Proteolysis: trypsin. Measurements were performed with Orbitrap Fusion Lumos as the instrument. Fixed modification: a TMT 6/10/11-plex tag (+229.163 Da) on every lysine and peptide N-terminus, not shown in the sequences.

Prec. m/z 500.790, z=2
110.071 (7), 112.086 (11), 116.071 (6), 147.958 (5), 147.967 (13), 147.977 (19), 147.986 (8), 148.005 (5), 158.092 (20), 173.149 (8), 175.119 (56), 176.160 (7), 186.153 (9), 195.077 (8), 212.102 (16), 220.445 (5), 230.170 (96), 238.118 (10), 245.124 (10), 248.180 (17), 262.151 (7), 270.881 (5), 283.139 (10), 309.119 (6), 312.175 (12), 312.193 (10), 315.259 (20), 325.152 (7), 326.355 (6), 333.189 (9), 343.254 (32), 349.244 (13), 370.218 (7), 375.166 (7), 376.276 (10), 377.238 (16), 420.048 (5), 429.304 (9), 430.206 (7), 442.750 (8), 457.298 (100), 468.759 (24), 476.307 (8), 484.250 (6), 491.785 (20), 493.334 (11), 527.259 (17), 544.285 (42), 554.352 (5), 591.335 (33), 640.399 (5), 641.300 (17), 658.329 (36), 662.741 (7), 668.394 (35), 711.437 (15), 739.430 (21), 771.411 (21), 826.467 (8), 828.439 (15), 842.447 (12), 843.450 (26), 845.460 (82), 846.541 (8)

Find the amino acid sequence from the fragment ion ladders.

The precursor m/z of 500.790 at charge 2+ translates to a neutral mass of 999.565 Da.

Beginning at water plus a proton (19.018), read the y ions from the C-terminus:
y1 175.119: +156.101 = R
y2 262.151: +87.032 = S
y3 333.189: +71.038 = A
y5 544.285: +211.096 = maybe N + P; order not shown
y6 658.329: +114.044 = N
Remaining mass between the last y ion and MH+: 342.24 = L/I with the terminal +229.16

Reading from the N-terminal end, the b series starts at a proton (1.007):
b1 343.254: +342.247 = L/I with the terminal +229.16
b2 457.298: +114.044 = N
b3 554.352: +97.054 = P
b4 668.394: +114.042 = N
b5 739.430: +71.036 = A
b6 826.467: +87.037 = S
Final b -> MH+ less water: 156.10 = R

The matching peptide is LNPNASR; 999.566 Da is its calculated mass. The mass differences alone cannot distinguish L from I.

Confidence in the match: 99%
Labelled peaks:
  175.119 y1
  262.151 y2
  333.189 y3
  544.285 y5
  658.329 y6
  343.254 b1
  457.298 b2
  554.352 b3
  668.394 b4
  739.430 b5
  826.467 b6
  158.092 y1-NH3
  245.124 y2-NH3
  430.206 y4-NH3
  527.259 y5-NH3
  641.300 y6-NH3
  315.259 a1
  429.304 a2
  640.399 a4
  711.437 a5
  491.785 precursor-H2O²⁺
  212.102 int(NP)
  283.139 int(PNA)
  112.086 Imm-R-NH3
  230.170 cleaved tag